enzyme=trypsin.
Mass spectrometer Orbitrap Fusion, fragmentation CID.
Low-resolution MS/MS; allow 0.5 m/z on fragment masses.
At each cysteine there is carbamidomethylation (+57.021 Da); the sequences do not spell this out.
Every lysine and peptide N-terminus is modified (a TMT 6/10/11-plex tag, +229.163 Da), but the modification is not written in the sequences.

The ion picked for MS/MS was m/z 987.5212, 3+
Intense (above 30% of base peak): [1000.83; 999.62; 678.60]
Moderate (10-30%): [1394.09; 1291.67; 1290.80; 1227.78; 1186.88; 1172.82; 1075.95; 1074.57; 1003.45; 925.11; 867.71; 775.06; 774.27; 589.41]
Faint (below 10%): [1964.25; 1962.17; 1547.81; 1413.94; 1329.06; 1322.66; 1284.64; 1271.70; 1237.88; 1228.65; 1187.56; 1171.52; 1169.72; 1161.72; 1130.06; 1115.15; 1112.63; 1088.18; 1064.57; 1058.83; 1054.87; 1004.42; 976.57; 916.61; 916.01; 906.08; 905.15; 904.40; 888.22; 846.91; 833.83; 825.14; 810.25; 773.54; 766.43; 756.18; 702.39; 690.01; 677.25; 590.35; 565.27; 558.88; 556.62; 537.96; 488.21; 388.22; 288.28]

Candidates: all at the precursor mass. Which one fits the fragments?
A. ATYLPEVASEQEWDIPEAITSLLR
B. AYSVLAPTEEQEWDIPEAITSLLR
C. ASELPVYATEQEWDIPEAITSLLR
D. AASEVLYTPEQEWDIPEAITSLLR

Candidate A. The counts of b and y ions that match are 20 for A, 14 for B, 15 for C and 16 for D.

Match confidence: very high, 99%
Explained peaks:
| m/z | ion |
|---|---|
| 288.28 | y2 |
| 488.21 | y4 |
| 537.96 | b8²⁺ |
| 565.27 | b3 |
| 589.41 | y5 |
| 590.35 | y5 13C |
| 678.60 | b4 |
| 702.39 | y6 |
| 773.54 | y7 |
| 774.27 | b12²⁺ |
| 867.71 | b13²⁺ |
| 904.40 | b6 |
| 916.01 | b14-H2O²⁺ |
| 925.11 | b14²⁺ |
| 999.62 | y9 |
| 1003.45 | b7 |
| 1004.42 | b7 13C |
| 1074.57 | b8 |
| 1112.63 | y10 |
| 1130.06 | b18²⁺ |
| 1161.72 | b9 |
| 1186.88 | b19²⁺ |
| 1227.78 | y11 |
| 1228.65 | y11 13C |
| 1290.80 | b10 |
| 1291.67 | b10 13C |
| 1394.09 | b23²⁺ |
| 1413.94 | y12 |
| 1547.81 | b12 |
| 1962.17 | b15 |